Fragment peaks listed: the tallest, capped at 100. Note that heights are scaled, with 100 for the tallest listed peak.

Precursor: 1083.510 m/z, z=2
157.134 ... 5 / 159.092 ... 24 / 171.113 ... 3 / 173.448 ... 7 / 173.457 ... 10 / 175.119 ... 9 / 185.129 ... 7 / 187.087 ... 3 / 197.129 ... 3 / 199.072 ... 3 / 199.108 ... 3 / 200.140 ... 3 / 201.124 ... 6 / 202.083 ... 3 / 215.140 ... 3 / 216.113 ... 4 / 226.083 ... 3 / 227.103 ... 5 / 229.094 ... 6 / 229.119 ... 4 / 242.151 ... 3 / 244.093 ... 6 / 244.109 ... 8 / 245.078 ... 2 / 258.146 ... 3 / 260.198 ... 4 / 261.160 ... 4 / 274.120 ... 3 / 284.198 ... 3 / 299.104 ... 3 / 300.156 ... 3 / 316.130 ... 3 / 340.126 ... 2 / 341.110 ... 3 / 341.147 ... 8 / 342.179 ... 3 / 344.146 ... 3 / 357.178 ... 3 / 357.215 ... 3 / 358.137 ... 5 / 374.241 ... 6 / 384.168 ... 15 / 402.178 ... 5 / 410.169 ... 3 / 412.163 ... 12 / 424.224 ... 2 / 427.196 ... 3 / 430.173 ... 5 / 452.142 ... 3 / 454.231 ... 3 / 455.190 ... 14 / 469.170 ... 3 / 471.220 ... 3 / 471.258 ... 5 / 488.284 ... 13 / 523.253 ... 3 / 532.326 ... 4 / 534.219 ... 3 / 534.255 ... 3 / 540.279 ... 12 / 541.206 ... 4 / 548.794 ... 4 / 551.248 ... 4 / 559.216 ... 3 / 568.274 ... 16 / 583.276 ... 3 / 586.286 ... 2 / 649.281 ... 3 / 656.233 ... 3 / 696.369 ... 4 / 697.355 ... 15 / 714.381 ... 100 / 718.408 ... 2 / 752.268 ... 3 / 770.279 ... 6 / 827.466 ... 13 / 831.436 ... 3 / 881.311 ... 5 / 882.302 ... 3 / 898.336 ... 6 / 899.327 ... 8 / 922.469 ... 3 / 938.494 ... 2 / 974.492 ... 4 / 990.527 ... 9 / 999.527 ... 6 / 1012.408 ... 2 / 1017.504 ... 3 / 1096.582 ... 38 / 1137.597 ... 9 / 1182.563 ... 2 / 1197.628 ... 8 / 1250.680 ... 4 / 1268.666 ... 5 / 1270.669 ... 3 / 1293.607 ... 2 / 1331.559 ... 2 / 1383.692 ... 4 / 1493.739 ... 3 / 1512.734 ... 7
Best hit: EGGWENNELFYIPENNLK
Certainty: secure, 99%
Mods: none; Theoretical neutral mass: 2165.0065 Da; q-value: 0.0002; Order taken from the database: E1-G3, N6-E8, P13-E14, L17-K18
Ion assignments: {"714.381": "y6", "159.092": "Imm-W", "568.274": "int PENNL", "697.355": "y6-NH3", "455.190": "int PENN", "827.466": "y7", "488.284": "y4", "412.163": "b4-H2O", "1137.597": "y9", "990.527": "y8", "244.109": "int GW", "341.147": "int PEN", "899.327": "b8-NH3", "898.336": "b8-H2O", "244.093": "b3", "374.241": "y3", "770.279": "b7-NH3", "229.094": "int NN", "227.103": "int PE", "471.258": "y4-NH3", "402.178": "a4", "430.173": "b4", "358.137": "int ENN", "696.369": "y6-H2O", "1250.680": "y10", "216.113": "int GW-CO", "260.198": "y2", "541.206": "b5-H2O", "261.160": "int LF", "454.231": "int IPEN", "357.215": "y3-NH3", "357.178": "int NEL", "656.233": "b6-NH3", "199.108": "int PE-CO", "226.083": "b3-H2O", "471.220": "int NNEL", "559.216": "b5", "342.179": "int NNL", "316.130": "int WE", "424.224": "int LFY", "1012.408": "b9-NH3", "340.126": "int ENN-H2O"}

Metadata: The origin of the sample is Fusobacterium nucleatum subsp. nucleatum ATCC 23726. The study maps transcript 5' and 3' ends in Fusobacterium nucleatum and characterises FoxJ, a sigma E-dependent small RNA. Proteomics compared cells overexpressing FoxJ from a plasmid with empty-plasmid controls, by analysis of an excised SDS gel band and by label-free total proteome analysis. Sample details: strain: ATCC 23726; material: cells; genome: NZ_CP028109.1. Protease: trypsin. MS instrument: Orbitrap Fusion | fragmentation: HCD.